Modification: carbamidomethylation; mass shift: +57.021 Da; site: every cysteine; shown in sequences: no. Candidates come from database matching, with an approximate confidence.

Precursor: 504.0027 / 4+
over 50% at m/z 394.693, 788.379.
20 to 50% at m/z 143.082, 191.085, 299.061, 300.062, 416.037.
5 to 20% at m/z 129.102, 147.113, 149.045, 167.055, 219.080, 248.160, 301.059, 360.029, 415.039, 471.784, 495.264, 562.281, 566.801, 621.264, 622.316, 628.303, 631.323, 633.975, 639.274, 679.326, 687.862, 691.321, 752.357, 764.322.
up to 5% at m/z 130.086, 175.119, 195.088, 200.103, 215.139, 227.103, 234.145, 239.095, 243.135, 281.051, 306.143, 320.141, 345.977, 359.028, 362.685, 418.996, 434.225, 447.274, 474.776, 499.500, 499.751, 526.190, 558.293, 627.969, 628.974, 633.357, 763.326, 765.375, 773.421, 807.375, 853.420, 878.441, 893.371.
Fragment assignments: y1 = 147.113; y2 = 248.160; y5 = 633.357; y9++ = 566.801; y10++ = 631.323; y11++ = 687.862; y14++ = 853.420; y16+++ = 633.975; b6 = 639.274; b6++ = 320.141; b7 = 752.357; y1-H2O = 129.102; y1-NH3 = 130.086; y9-NH3++ = 558.293; y10-H2O++ = 622.316; b6-H2O = 621.264; p-H2O++++ = 499.500; p-NH3++++ = 499.751
Peptide: IGHDSELENQEKKQETK
Posterior probability: 99%
Molecular formula: C83H137N25O33 | Error: +0.3 ppm | Share of listed intensity explained: 22% | Species: Mus musculus

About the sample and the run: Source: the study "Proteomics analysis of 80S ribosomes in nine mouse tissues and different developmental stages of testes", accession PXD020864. The sample was taken from Mus musculus. Enzymatic digestion was performed using trypsin. Fragmentation: HCD; instrument: Orbitrap Fusion Lumos.